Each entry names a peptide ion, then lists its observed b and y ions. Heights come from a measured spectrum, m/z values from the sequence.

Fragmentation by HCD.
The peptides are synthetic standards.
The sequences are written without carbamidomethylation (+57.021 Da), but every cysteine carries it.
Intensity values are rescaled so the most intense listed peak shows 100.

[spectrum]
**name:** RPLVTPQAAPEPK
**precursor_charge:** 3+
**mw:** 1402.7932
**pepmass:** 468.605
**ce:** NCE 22
419.227 : 100% [y8^2+] | 567.361 : 94% [b5] | 612.335 : 59% [y6] | 470.261 : 45% [y4] | 466.314 : 37% [b4]
432.259 : 29% [b8^2+] | 541.298 : 23% [y5] | 244.166 : 22% [y2] | 396.740 : 22% [b7^2+] | 837.446 : 16% [y8]
284.184 : 10% [b5^2+] | 467.777 : 10% [b9^2+] | 469.751 : 10% [y9^2+] | 792.473 : 10% [b7] | 740.394 : 9% [y7]
235.634 : 5% [y4^2+] | 367.245 : 5% [b3] | 863.510 : 5% [b8] | 271.153 : 4% [y5^2+] | 332.711 : 3% [b6^2+]
306.671 : 2% [y6^2+] | 934.547 : 2% [b9] | 147.113 : 1% [y1] | 254.161 : 1% [b2]

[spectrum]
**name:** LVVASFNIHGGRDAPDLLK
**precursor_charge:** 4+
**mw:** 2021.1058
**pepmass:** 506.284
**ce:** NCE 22
603.992 : 100% [y17^3+] | 570.969 : 29% [y16^3+] | 213.160 : 17% [b2] | 547.290 : 16% [y15^3+] | 820.431 : 16% [y15^2+]
855.950 : 7% [y16^2+] | 637.015 : 6% [y18^3+] | 589.817 : 3% [y11^2+] | 703.381 : 3% [y13^2+] | 776.915 : 3% [y14^2+]
312.228 : 2% [b3] | 518.279 : 2% [y14^3+] | 521.288 : 2% [y10^2+] | 373.281 : 1% [y3] | 492.777 : 1% [y9^2+]
646.359 : 1% [y12^2+]

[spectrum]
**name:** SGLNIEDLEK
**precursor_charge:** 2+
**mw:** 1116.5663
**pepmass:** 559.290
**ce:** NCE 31
860.436 : 100% [y7] | 633.309 : 80% [y5] | 746.393 : 61% [y6] | 258.145 : 32% [b3] | 504.266 : 25% [y4]
372.188 : 18% [b4] | 389.239 : 17% [y3] | 147.113 : 13% [y1] | 276.155 : 13% [y2] | 145.061 : 12% [b2]
973.520 : 8% [y8] | 485.272 : 6% [b5] | 1030.542 : 5% [y9] | 487.264 : 3% [y8^2+] | 430.722 : 2% [y7^2+]
842.425 : 2% [b8] | 373.700 : 1% [y6^2+] | 729.341 : 1% [b7]

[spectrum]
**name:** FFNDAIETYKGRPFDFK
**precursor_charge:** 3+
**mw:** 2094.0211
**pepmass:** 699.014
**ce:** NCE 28
901.431 : 100% [b15^2+] | 900.949 : 92% [y15^2+] | 294.181 : 27% [y2] | 974.965 : 27% [b16^2+] | 974.484 : 25% [y16^2+]
843.928 : 22% [y14^2+] | 786.414 : 21% [y13^2+] | 295.144 : 19% [b2] | 694.354 : 16% [y11^2+] | 750.896 : 16% [y12^2+]
147.113 : 13% [y1] | 866.452 : 10% [y7] | 629.833 : 7% [y10^2+] | 1258.658 : 5% [y10] | 1387.700 : 5% [y11]
653.329 : 4% [y5] | 994.547 : 4% [y8] | 409.187 : 3% [b3] | 524.214 : 3% [b4] | 1157.610 : 3% [y9]

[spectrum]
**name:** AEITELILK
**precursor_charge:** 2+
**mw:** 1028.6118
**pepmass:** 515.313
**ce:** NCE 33
716.455 : 100% [y6] | 829.539 : 80% [y7] | 201.087 : 79% [b2] | 260.197 : 27% [y2] | 615.408 : 25% [y5]
486.365 : 18% [y4] | 373.281 : 16% [y3] | 147.113 : 15% [y1] | 314.171 : 5% [b3] | 958.582 : 5% [y8]
358.731 : 3% [y6^2+] | 415.273 : 3% [y7^2+] | 415.219 : 2% [b4] | 657.345 : 2% [b6] | 544.261 : 1% [b5]
770.429 : 1% [b7]

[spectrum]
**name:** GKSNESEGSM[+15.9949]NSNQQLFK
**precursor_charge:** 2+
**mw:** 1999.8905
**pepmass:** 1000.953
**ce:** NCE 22
1269.589 : 100% [y11] | 294.181 : 86% [y2] | 732.316 : 66% [b7] | 1485.664 : 65% [y13] | 407.265 : 49% [y3]
908.394 : 45% [y16^2+] | 1707.724 : 44% [b16] | 516.241 : 38% [b5] | 927.900 : 37% [b17^2+] | 1594.640 : 35% [b15]
854.366 : 31% [b16^2+] | 535.324 : 27% [y4] | 864.457 : 26% [y7] | 876.369 : 26% [b9] | 978.500 : 26% [y8]
663.382 : 25% [y5] | 1398.632 : 24% [y12] | 603.273 : 23% [b6] | 789.337 : 22% [b8] | 1212.568 : 22% [y10]
1023.405 : 21% [b10] | 777.425 : 20% [y6] | 797.824 : 20% [b15^2+] | 1728.749 : 19% [y15] | 387.199 : 18% [b4]